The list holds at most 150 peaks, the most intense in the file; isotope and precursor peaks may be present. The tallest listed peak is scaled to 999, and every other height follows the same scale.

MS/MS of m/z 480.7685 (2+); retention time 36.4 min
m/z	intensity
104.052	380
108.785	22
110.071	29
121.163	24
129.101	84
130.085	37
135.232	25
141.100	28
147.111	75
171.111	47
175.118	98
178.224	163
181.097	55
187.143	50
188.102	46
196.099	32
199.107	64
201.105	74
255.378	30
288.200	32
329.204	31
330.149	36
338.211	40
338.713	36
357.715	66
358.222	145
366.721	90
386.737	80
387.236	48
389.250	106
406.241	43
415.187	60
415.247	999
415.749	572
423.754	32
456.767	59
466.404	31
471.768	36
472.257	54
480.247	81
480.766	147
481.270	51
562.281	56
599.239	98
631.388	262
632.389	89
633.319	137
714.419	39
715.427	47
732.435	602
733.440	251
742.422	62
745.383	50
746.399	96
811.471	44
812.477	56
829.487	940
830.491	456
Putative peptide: MPTK(+114.04)TLR (99%)
Modified residues: a diglycine remnant of ubiquitin on K4
Formula: C40H73N13O12S
Theoretical neutral mass: 959.5222 Da
Bond coverage: 6 of 6
Protein: Small ribosomal subunit protein uS10 (RPS20, P60866)
Species: Homo sapiens
Precursor neutral mass: 959.522 Da
Stretches of unproven order: none
Peak assignments: 104.052 [immonium M], 171.111 [int PT-CO], 175.118 [y1], 181.097 [int PT-H2O], 199.107 [int PT], 201.105 [a2], 288.200 [y2], 330.149 [b3], 357.715 [y5-H2O²⁺], 366.721 [y5²⁺], 389.250 [y3], 406.241 [y6-H2O²⁺], 415.247 [y6²⁺], 415.749 [y6²⁺ iso1], 472.257 [precursor-NH3²⁺], 480.766 [precursor²⁺], 481.270 [precursor²⁺ iso1], 631.388 [y4], 632.389 [y4 iso1], 714.419 [y5-H2O], 732.435 [y5], 733.440 [y5 iso1], 811.471 [y6-H2O], 829.487 [y6], 830.491 [y6 iso1]

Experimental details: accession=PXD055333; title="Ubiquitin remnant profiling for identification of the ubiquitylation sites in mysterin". Species sampled: Homo sapiens. Sample details: strain: HEK293T; material: cells; genotype: mysterin RING finger and ATPase mutant (H4014N/K2426A/K2775A) overexpression; extract: K-ε-GG ubiquitin remnant peptide enrichment. The digesting enzyme was trypsin. MS2 spectra: HCD, acquired on Orbitrap Fusion Lumos.